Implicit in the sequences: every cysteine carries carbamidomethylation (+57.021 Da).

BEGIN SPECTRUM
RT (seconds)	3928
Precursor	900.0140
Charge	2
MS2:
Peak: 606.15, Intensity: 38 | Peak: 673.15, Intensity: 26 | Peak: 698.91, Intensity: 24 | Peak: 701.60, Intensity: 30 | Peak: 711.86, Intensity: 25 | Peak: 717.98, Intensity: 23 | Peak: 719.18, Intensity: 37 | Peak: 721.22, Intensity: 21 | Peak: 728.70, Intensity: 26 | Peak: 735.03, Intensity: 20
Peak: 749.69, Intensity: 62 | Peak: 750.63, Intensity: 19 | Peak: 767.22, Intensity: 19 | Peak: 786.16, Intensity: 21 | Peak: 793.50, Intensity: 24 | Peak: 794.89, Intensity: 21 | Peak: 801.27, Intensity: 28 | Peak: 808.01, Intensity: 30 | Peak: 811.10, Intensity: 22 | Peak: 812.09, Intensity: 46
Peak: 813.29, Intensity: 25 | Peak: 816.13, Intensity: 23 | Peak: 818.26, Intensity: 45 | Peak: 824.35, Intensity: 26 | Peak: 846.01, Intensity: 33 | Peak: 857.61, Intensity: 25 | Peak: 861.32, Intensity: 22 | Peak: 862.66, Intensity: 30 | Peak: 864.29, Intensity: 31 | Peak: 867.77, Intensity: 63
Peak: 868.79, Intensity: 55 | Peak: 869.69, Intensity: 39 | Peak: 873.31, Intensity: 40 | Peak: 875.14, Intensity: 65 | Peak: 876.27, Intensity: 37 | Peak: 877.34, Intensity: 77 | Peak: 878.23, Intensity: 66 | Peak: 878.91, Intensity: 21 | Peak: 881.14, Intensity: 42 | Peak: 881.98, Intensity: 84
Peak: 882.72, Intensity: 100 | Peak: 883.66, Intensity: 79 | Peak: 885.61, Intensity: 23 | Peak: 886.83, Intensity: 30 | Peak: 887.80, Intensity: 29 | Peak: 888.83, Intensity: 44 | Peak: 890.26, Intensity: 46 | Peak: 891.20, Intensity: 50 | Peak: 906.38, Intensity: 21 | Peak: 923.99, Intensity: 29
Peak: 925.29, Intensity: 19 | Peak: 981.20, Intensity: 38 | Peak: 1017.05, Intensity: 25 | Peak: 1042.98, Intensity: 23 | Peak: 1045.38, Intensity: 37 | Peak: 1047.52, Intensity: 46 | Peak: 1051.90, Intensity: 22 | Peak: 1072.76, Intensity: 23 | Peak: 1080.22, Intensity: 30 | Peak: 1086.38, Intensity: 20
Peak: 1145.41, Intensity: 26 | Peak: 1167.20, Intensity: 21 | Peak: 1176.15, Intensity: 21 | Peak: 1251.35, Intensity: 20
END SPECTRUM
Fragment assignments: 606.15 y5 | 719.18 y6 +L | 818.26 y7 +V | 1045.38 y10 +GLG | 801.27 y7-NH3 | 906.38 b11-H2O | 891.20 parent-H2O^2
Top candidate: IVVVGAGSAGLGVLNM[Oxidation]AVR
Confidence: 90%
Not ruled out: none
Mods: oxidation on M16 | Chemical formula: C78H139N23O23S | Theoretical neutral mass: 1798.0135 Da | Matched intensity: 11% | Bond coverage: 4 of 18 | Precursor neutral mass: 1798.013 Da

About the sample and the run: The proteins had been digested by trypsin. Tandem mass spectra were obtained by CID. MS2 resolution: low (0.5 m/z tolerance).